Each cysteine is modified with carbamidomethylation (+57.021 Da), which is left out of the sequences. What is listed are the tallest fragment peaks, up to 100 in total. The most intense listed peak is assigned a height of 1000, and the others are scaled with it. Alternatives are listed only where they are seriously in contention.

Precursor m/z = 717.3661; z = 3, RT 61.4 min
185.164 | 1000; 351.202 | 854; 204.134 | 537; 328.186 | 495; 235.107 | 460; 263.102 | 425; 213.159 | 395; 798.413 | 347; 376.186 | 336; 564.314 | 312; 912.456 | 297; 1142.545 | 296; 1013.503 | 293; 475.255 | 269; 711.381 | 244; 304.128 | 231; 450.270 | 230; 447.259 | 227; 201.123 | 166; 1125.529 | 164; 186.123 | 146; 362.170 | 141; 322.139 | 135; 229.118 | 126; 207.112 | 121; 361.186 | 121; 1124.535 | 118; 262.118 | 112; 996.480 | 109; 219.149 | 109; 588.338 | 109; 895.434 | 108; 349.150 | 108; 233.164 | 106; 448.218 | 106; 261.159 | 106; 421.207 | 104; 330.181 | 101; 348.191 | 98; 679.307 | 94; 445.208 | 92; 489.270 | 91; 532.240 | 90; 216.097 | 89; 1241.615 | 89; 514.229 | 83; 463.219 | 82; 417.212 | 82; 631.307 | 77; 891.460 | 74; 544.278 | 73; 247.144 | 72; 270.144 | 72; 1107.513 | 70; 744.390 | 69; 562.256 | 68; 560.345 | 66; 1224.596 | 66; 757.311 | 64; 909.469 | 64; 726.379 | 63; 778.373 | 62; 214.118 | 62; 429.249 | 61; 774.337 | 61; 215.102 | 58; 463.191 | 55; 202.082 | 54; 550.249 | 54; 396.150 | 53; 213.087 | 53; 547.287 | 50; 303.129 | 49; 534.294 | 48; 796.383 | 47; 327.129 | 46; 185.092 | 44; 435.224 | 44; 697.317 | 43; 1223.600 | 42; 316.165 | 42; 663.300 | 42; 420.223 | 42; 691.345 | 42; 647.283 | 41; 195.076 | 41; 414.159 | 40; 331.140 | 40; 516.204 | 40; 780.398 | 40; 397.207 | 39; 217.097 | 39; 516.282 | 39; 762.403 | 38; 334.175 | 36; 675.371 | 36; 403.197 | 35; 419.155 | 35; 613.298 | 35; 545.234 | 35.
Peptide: LVDFISSFVETNSFNVFGK, very strong, 99%
Modified residues: none
Chemical formula: C101H148N22O30
Intensity explained: 84%
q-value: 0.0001
From protein: YvlB/LiaX N-terminal domain-containing protein (Cthe_2130, A3DHA6)
Protein's organism: Acetivibrio thermocellus
Precursor neutral mass: 2149.076 Da
Labelled peaks:
* 185.164 = a2
* 351.202 = y3
* 204.134 = y2
* 328.186 = b3
* 235.107 = internal SF
* 263.102 = internal DF
* 213.159 = b2
* 798.413 = y7
* 376.186 = internal DFI
* 564.314 = y5
* 912.456 = y8
* 1142.545 = y10
* 1013.503 = y9
* 475.255 = b4
* 711.381 = y6
* 304.128 = internal SSF-H2O
* 450.270 = y4
* 447.259 = a4
* 201.123 = internal IS
* 1125.529 = y10-H2O M+1
* 186.123 = y2-H2O
* 362.170 = internal VDF
* 322.139 = internal SSF
* 229.118 = internal VE
* 207.112 = internal SF-CO
* 361.186 = internal FNV
* 1124.535 = y10-H2O
* 262.118 = internal FN
* 996.480 = y9-NH3
* 219.149 = internal FV-CO
* 588.338 = b5
* 895.434 = y8-NH3
* 349.150 = internal NSF
* 233.164 = internal FI-CO
* 448.218 = y8-NH3(2+)
* 261.159 = internal FI
* 421.207 = internal SSFV
* 330.181 = internal FIS-H2O
* 348.191 = internal FIS
* 216.097 = internal TN
* 1241.615 = y11
* 463.219 = internal DFIS
* 891.460 = b8-H2O
* 247.144 = internal FV
* 744.390 = b7-H2O
* 560.345 = a5
* 1224.596 = y11-NH3
* 909.469 = b8
* 214.118 = internal NV
* 215.102 = internal VD
* 463.191 = internal NSFN
* 202.082 = internal NS
* 547.287 = y5-NH3
* 303.129 = internal TNS
* 435.224 = internal FISS
* 1223.600 = y11-H2O
* 331.140 = internal NSF-H2O
* 780.398 = y7-H2O
* 217.097 = internal SF-H2O
* 762.403 = b7
* 334.175 = y3-NH3
* 675.371 = b6

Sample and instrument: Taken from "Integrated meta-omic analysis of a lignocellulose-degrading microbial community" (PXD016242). Experimental condition: organism: SEM1b microbial consortium (Ruminiclostridium thermocellum, Coprothermobacter proteolyticus, Methanothermobacter thermautotrophicus and others); material: cells from culture; medium: spruce cellulose medium; time: 18 h. Enzyme: trypsin. The measurements used Q Exactive as the mass spectrometer and HCD for fragmentation.